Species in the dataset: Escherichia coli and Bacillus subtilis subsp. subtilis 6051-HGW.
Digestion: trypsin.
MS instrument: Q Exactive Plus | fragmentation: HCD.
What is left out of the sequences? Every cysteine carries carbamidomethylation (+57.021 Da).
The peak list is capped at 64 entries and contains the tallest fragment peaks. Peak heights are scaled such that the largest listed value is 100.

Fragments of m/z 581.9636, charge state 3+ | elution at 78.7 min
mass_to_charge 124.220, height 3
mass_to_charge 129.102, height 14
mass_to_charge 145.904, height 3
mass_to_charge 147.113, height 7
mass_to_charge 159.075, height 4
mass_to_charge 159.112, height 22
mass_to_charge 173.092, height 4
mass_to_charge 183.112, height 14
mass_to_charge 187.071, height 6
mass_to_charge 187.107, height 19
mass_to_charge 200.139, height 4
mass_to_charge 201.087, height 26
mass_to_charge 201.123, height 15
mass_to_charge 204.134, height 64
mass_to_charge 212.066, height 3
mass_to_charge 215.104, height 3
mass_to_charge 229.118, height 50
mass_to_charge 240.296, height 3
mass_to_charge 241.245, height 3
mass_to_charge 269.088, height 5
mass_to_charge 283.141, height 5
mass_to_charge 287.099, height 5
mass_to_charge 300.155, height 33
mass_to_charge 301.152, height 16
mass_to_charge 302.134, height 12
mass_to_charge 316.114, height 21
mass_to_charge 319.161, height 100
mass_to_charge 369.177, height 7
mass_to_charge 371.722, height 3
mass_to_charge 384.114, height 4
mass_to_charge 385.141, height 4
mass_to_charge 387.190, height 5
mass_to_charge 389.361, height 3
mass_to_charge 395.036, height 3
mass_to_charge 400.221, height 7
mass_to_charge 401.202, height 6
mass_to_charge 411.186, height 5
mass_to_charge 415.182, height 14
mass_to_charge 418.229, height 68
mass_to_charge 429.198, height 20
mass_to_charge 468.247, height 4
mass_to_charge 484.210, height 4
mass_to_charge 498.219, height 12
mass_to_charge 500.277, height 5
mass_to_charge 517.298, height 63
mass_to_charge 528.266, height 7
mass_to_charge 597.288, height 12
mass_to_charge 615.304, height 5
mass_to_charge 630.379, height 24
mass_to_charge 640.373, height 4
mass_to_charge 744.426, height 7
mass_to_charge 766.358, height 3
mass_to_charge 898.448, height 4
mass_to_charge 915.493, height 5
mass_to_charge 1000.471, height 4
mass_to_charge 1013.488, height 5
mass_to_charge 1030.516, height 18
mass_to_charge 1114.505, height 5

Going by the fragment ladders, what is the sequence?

The precursor sits at m/z 581.9636 with charge 3+, so the neutral mass is 1742.869 Da.

y series | from C-terminus | start H2O + H+ (19.018):
y1 147.113: +128.095 = K
y2 204.134: +57.021 = G
y3 319.161: +115.027 = possibly D
y4 418.229: +99.068 = V
y5 517.298: +99.069 = V
y6 630.379: +113.081 = L/I
y7 744.426: +114.047 = N
y9 915.493: +171.067 = possibly G + N (order not shown)
y10 1030.516: +115.023 = D
Last y ion to whole peptide (MH+): 713.36 = unidentified residues

b ladder, read from the N-terminal end, beginning with a proton (1.007):
b2 229.118: +228.111 = possibly D + L/I, or E + V, or M + P (order not shown)
b3 300.155: +71.037 = A
b4 429.198: +129.043 = E
b5 528.266: +99.068 = V
b6 615.304: +87.038 = S
b? 1114.505: +499.201 = unidentified residues

From b 615.304, y 1030.516 and the neutral mass: 99.06 = V

Sequence with mass gaps: [228.111]AEVSVD[171.067]NLVV[115.027]GK. I and L are not distinguished.

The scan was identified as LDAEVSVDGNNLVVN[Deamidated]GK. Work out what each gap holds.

228.111 = LD (calculated 228.111)
171.067 = GN (calculated 171.064)
115.027 = N[Deamidated] (calculated 115.027)
The whole peptide comes to 1742.869 Da, against 1742.869 measured.

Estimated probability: 0.99
Peak identities: 147.113 is y_1; 204.134 is y_2; 319.161 is y_3; 418.229 is y_4; 517.298 is y_5; 630.379 is y_6; 744.426 is y_7; 915.493 is y_9; 1030.516 is y_10; 229.118 is b_2; 300.155 is b_3; 429.198 is b_4; 528.266 is b_5; 615.304 is b_6; 1114.505 is b_11; 129.102 is y_1-H2O; 187.107 is y_2-NH3; 301.152 is y_3-H2O; 302.134 is y_3-NH3; 400.221 is y_4-H2O; 401.202 is y_4-NH3; 500.277 is y_5-NH3; 1013.488 is y_10-NH3; 411.186 is b_4-H2O; 597.288 is b_6-H2O; 201.123 is a_2; 159.075 is internal-DA-CO; 173.092 is internal-AE-CO; 187.071 is internal-DA; 201.087 is internal-AE; 215.104 is internal-VD; 287.099 is internal-DGN; 316.114 is internal-DAE; 387.190 is internal-AEVS; 415.182 is internal-DAEV